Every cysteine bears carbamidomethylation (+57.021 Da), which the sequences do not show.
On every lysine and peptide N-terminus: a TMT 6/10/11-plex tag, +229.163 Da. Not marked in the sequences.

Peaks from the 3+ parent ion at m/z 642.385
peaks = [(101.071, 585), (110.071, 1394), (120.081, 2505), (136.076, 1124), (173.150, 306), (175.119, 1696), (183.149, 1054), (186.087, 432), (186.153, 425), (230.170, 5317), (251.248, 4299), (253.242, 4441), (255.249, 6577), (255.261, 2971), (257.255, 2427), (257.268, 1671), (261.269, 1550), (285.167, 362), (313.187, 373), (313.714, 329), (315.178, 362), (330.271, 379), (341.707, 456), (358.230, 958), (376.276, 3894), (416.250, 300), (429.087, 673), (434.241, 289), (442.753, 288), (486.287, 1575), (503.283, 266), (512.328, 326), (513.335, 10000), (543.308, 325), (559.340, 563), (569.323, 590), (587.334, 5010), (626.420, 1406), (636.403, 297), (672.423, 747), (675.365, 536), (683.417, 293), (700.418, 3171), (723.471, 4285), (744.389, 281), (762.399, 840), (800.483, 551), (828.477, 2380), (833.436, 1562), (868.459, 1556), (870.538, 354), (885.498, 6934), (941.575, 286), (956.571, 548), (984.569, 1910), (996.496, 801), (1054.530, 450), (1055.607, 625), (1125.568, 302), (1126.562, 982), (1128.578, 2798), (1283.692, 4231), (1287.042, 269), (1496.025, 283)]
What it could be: {"QQTLQGVAFPIHK": 0.99}
Elemental formula: C83[13C]8H147N21[15N]2O22; Bond coverage: 12 of 12; Protein: Twinfilin-1 (A0A3Q2CA76); Protein positions: 173-185; Stretches of unproven order: none
Explained peaks:
mz,ion
101.071,Q immonium
110.071,H immonium
120.081,F immonium
186.087,QG internal
230.170,intact tag
313.714,y3 2+
358.230,b1
376.276,y1
486.287,b2
513.335,y2
559.340,a3
569.323,b3-H2O
587.334,b3
626.420,y3
672.423,a4
700.418,b4
723.471,y4
800.483,a5
828.477,b5
870.538,y5
885.498,b6
941.575,y6
956.571,a7
984.569,b7
1055.607,b8

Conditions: The specimen is from Cyprinodon variegatus. Conditions of this sample: run type: fraction series; material: liver; sex: male; TMT mix: 5 ethinyl estradiol 100 ng/L pools and 5 solvent control (DMSO) pools; time: 7 days exposure. The protease here was trypsin. Instrument: LTQ Orbitrap Elite.